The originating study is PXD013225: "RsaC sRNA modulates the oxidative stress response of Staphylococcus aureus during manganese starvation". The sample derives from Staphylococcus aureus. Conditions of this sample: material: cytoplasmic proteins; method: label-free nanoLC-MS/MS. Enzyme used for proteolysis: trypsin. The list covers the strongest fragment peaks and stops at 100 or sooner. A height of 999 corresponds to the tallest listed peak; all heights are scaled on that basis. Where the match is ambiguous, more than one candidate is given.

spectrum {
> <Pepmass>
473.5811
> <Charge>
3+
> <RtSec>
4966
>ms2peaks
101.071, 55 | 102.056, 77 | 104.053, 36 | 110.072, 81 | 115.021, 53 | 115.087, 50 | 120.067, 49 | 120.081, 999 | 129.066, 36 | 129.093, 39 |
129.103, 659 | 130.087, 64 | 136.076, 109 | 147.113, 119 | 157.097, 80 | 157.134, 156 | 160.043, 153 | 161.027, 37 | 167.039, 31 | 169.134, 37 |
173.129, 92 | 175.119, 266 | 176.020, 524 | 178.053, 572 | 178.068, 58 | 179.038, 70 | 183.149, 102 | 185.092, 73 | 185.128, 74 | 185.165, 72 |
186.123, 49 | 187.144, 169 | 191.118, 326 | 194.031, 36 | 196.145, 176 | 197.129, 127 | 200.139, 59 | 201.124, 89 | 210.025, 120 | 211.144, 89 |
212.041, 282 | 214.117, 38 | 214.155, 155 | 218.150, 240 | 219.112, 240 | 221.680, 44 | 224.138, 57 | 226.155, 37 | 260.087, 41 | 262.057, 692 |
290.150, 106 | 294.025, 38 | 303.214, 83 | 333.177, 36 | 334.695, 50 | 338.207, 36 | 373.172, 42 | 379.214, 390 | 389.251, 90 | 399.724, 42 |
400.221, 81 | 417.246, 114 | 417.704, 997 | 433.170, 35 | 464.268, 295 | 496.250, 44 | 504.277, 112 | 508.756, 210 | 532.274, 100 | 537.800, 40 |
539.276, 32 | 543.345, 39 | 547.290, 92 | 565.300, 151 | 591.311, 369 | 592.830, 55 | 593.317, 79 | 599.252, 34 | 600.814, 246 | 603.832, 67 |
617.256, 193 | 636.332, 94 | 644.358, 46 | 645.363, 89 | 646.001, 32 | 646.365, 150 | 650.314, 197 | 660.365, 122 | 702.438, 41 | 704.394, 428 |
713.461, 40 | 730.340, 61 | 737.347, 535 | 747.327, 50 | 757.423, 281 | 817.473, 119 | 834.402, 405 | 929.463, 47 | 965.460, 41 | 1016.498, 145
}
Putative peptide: FAALSGDPKDIER
Assignment confidence: 99%
Other possibilities: -
Mods: none
Formula: C62H99N17O21
Precursor error: +0.9 ppm
From protein: Urocanate hydratase (hutU, Q931G1)
Location: 355-367
Protein's organism: Staphylococcus aureus
Measured neutral mass: 1417.721 Da
Explained peaks:
102.056: imm(E)
120.081: imm(F)
175.119: y1+
191.118: a2+
219.112: b2+
260.087: int(SGD)
290.150: b3+
373.172: int(LSGD)
379.214: y6++
400.221: y3-NH3+
417.246: y3+
508.756: y9++
532.274: y4+
547.290: b6+
565.300: y10++
600.814: y11++
636.332: y12++
660.365: y5+
757.423: y6+
929.463: y8+
1016.498: y9+
Likely co-fragmented peptide: QILSDLTR (2+), giving y3+ 389.251, y4+ 504.277, y5+ 591.311, y6+ 704.394, y7+ 817.473